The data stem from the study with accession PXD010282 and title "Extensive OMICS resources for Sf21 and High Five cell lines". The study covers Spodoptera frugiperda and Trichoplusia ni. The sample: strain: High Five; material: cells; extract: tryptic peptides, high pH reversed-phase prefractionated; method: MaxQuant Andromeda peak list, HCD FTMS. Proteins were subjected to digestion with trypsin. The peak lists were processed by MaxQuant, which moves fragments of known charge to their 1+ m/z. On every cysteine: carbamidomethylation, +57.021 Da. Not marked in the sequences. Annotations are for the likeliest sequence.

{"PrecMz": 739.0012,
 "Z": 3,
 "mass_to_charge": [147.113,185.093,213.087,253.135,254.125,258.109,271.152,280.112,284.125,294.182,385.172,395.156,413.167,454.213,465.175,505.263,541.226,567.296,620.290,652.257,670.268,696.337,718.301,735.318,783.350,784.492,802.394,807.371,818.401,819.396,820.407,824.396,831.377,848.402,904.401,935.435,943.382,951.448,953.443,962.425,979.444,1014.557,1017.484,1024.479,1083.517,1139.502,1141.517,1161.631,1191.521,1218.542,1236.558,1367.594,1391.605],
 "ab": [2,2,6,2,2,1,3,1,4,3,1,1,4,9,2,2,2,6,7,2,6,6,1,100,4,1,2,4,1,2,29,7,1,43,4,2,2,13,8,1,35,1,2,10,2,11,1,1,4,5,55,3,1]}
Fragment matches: 147.113 is y1, 294.182 is y2, 454.213 is y3, 567.296 is y4, 696.337 is y5, 824.396 is y6, 953.443 is y7, 1024.479 is y8, 1139.502 is y9, 1236.558 is y10, 1367.594 is y11, 271.152 is b2, 505.263 is b4, 253.135 is b4^2, 620.290 is b5, 735.318 is b6, 848.402 is b7, 979.444 is b8, 1191.521 is b10, 1391.605 is b12, 807.371 is y6-NH3, 935.435 is y7-H2O, 1218.542 is y10-H2O, 254.125 is b2-NH3, 831.377 is b7-NH3, 962.425 is b8-NH3, 820.407 is a7, 951.448 is a8, 185.093 is internal-PD-CO, 213.087 is internal-PD, 258.109 is internal-EQ, 284.125 is internal-PDA, 413.167 is internal-PDAE, 465.175 is internal-PHDD, 541.226 is internal-PDAEQ, 670.268 is internal-PDAEQE
Best candidate: NRPHDDIMPDAEQEICFK
Estimated probability: 99%
Formula: C93H143N27O32S2
Bonds covered: 15 of 17
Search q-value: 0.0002
Species: Trichoplusia ni
Neutral mass: 2213.982 Da
Residues whose order the peaks leave open: N1-R2, P3-H4